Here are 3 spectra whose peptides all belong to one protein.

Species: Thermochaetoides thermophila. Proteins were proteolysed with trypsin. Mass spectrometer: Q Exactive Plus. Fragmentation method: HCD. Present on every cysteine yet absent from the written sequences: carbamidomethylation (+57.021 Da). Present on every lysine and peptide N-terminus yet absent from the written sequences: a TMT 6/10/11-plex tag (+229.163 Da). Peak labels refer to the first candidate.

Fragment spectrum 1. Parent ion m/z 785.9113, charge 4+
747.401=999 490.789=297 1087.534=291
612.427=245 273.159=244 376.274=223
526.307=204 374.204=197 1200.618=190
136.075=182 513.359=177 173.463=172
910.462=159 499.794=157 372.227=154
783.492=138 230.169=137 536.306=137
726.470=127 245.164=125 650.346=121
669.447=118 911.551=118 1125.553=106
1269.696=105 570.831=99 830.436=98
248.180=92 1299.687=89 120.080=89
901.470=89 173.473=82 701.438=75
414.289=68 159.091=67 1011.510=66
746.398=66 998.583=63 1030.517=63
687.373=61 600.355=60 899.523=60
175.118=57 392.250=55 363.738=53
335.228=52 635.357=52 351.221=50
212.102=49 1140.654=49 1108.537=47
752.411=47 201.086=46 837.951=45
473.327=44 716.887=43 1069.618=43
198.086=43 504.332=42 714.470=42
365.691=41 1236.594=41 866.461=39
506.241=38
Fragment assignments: 747.401 = y4, 612.427 = b4, 376.274 = y1, 374.204 = y4^2, 136.075 = imm. Y, 513.359 = b3, 910.462 = y5, 783.492 = b7, 230.169 = intact tag, 536.306 = y2, 726.470 = b6, 650.346 = y3, 669.447 = b5, 911.551 = b8, 1125.553 = y7, 1269.696 = b12, 120.080 = imm. F, 414.289 = b2, 1011.510 = y6, 998.583 = b9, 212.102 = internal PN, 1140.654 = b11, 201.086 = internal AE, 1069.618 = b10, 365.691 = y4-17^2, 1236.594 = y20^2, 506.241 = internal IFMN
Peptide matches:
1) IAVVGGGQSAAEIFMNLQNTYPNCK (near certain, 99%)

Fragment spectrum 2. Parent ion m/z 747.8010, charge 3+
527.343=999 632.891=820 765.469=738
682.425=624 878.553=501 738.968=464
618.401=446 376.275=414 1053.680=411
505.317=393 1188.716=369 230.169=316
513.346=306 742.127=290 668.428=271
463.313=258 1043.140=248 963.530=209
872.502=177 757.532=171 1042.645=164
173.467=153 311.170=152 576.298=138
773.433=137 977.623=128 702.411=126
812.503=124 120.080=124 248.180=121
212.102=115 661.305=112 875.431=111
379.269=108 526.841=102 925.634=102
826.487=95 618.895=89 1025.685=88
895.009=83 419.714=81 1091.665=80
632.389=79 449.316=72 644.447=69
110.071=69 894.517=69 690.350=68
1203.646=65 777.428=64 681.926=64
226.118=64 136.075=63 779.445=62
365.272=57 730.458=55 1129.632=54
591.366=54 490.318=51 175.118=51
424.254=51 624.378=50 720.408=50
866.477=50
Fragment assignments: 527.343 = b6^2, 632.891 = b8^2, 765.469 = y4, 682.425 = b9^2, 878.553 = y5, 738.968 = b10^2, 618.401 = y3, 376.275 = y1, 1053.680 = b6, 505.317 = y2, 1188.716 = y8, 230.169 = intact tag, 742.127 = precursor-17^3, 463.313 = b5^2, 757.532 = b3, 311.170 = internal PNV, 977.623 = y6, 812.503 = b11^2, 120.080 = imm. F, 212.102 = internal PN, 379.269 = b3^2, 1025.685 = a6, 1091.665 = y7, 644.447 = b2, 226.118 = internal QP, 730.458 = b10-17^2, 424.254 = internal PNVL, 624.378 = b8-17^2
Peptide matches:
1) GKLPAQPNVLFLEK (near certain, 99%)
Likely also present: NTALSGVISGFPSSTTNK, 3+, precursor 747.08. Ions: 490.318 = y2, 591.366 = y3, 773.433 = b6, 779.445 = y5, 866.477 = y6, 872.502 = b7, 963.530 = y7, 1129.632 = b10

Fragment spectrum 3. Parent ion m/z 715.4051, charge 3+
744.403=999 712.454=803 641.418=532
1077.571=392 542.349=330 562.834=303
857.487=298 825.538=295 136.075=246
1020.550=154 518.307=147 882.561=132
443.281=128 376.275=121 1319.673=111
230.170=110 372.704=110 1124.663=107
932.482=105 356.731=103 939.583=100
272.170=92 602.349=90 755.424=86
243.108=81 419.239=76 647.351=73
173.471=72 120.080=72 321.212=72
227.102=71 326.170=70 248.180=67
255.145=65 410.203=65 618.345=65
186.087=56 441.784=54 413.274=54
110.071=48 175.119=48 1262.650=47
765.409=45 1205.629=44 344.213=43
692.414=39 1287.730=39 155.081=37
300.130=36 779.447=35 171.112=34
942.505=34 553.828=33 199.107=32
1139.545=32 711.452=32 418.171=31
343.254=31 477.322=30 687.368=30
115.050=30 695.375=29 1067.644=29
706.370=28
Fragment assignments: 744.403 = y6, 712.454 = b5, 641.418 = b4, 1077.571 = y9, 542.349 = b3, 857.487 = y7, 825.538 = b6, 136.075 = imm. Y, 1020.550 = y8, 518.307 = y4, 882.561 = b7, 443.281 = b2, 1319.673 = y12, 230.170 = intact tag, 372.704 = y6^2, 1124.663 = b10, 939.583 = b8, 272.170 = y2, 243.108 = internal GGQ, 419.239 = y3, 647.351 = y5, 120.080 = imm. F, 227.102 = internal PE, 326.170 = internal PEV, 255.145 = y2-17, 186.087 = internal GQ, 175.119 = y1, 1262.650 = y11, 1205.629 = y10, 344.213 = b1, 1287.730 = b11, 300.130 = internal GGQG, 171.112 = internal VA, 199.107 = internal PE-28, 115.050 = internal GG, 1067.644 = b9
Peptide matches:
1) NVVVALGGQGYLPEVFPR (near certain, 99%)

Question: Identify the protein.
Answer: L-ornithine N(5)-monooxygenase [NAD(P)H] (CTHT_0021170, G0S8B7, Chaetomium thermophilum).

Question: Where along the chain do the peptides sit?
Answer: GKLPAQPNVLFLEK (82-95), NVVVALGGQGYLPEVFPR (213-230), IAVVGGGQSAAEIFMNLQNTYPNCK (258-282).

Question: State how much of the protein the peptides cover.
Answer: The peptides cover 57 of the 491 residues, i.e. 12%.